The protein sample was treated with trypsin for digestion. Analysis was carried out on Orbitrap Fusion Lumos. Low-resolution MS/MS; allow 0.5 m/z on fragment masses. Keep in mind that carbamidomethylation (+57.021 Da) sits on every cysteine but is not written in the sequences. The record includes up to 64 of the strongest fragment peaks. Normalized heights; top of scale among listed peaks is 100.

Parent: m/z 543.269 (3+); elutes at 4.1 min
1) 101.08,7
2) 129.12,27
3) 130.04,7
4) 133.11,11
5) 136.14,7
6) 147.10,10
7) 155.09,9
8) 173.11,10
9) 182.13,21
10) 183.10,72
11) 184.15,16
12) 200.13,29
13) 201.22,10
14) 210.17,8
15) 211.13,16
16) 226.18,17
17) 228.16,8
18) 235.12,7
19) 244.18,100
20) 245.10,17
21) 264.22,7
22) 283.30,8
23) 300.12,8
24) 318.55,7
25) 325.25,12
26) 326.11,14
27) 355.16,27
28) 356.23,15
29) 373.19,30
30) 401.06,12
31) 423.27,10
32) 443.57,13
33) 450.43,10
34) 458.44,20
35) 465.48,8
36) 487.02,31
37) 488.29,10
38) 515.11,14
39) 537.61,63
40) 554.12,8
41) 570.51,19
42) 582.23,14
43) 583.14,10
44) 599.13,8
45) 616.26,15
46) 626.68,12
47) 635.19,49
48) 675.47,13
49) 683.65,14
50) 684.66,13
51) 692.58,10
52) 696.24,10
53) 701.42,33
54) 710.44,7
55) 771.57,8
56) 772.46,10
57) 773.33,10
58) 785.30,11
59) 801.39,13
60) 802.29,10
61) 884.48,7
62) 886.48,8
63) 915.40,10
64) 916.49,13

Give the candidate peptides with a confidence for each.
QVDQELNGKQDEPK (prob. 99%)

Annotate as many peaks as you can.
244.18 y2 | 537.61 precursor-H2O(3+) | 373.19 y3 | 200.13 a2 | 129.12 y1-H2O | 355.16 y3-H2O | 458.44 y8(2+) | 226.18 y2-H2O | 211.13 b2-NH3 | 616.26 y5 | 515.11 y9(2+) | 582.23 b5-H2O | 326.11 b3-NH3 | 801.39 y7 | 401.06 y7(2+) | 696.24 b6-NH3 | 915.40 y8 | 147.10 y1 | 488.29 y4 | 210.17 b2-H2O | 228.16 b2 | 884.48 b8 | 101.08 a1

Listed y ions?
y1, y2, y3, y4, y5, y7, y8 and y9.

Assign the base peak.
Assignment for m/z 244.18: y2, i.e. the last 2 residues (PK), charge 1+.